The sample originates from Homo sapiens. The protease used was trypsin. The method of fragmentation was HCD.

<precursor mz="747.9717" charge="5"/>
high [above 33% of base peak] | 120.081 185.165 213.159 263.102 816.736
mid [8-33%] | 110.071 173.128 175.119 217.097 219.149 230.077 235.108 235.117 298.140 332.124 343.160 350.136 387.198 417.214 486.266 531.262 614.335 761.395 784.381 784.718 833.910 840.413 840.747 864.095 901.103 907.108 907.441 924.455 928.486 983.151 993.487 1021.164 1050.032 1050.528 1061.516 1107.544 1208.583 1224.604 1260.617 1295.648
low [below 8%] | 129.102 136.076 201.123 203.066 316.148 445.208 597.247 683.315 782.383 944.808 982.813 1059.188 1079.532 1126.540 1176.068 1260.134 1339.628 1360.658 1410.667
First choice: IVFDSIDNLEAAPHDIGYVKQAMFHYFQVPDR
Probability correct: 0.99
Elemental formula: C172H251N43O49S; Precursor mass error: +0.8 ppm; Share of listed intensity explained: 88%; Protein: N-acetyl-D-glucosamine kinase (NAGK, Q9UJ70); Location: 166-197; Species: Homo sapiens; Stretches of unproven order: I1-V2, F3-I6, G17-V19, K20-Q21, P30-D31
Interpreted peaks:
m/z 175.119: y_1
m/z 387.198: y_3
m/z 486.266: y_4
m/z 614.335: y_5
m/z 761.395: y_6
m/z 924.455: y_7
m/z 1061.516: y_8
m/z 531.262: y_8^2
m/z 1208.583: y_9
m/z 1339.628: y_10
m/z 1410.667: y_11
m/z 833.910: y_13^2
m/z 993.487: y_16^2
m/z 1050.032: y_17^2
m/z 1107.544: y_18^2
m/z 1176.068: y_19^2
m/z 784.381: y_19^3
m/z 1224.604: y_20^2
m/z 816.736: y_20^3
m/z 1260.134: y_21^2
m/z 840.413: y_21^3
m/z 1295.648: y_22^2
m/z 864.095: y_22^3
m/z 907.108: y_23^3
m/z 944.808: y_24^3
m/z 982.813: y_25^3
m/z 1021.164: y_26^3
m/z 213.159: b_2
m/z 907.441: y_7-NH3
m/z 185.165: a_2
m/z 173.128: internal SI-CO
m/z 201.123: internal SI
m/z 203.066: internal DS
m/z 230.077: internal DN
m/z 235.108: internal FD-CO
m/z 235.117: internal PH
m/z 263.102: internal FD
m/z 298.140: internal DSI-H2O
m/z 316.148: internal DSI
m/z 332.124: internal FDS-H2O
m/z 343.160: internal IDN
m/z 350.136: internal FDS
m/z 683.315: internal PHDIGY
m/z 110.071: immonium H
m/z 120.081: immonium F
m/z 136.076: immonium Y
m/z 784.718: y_19^3 M+1
m/z 840.747: y_21^3 M+1
m/z 983.151: y_25^3 M+1
m/z 1050.528: y_17^2 M+1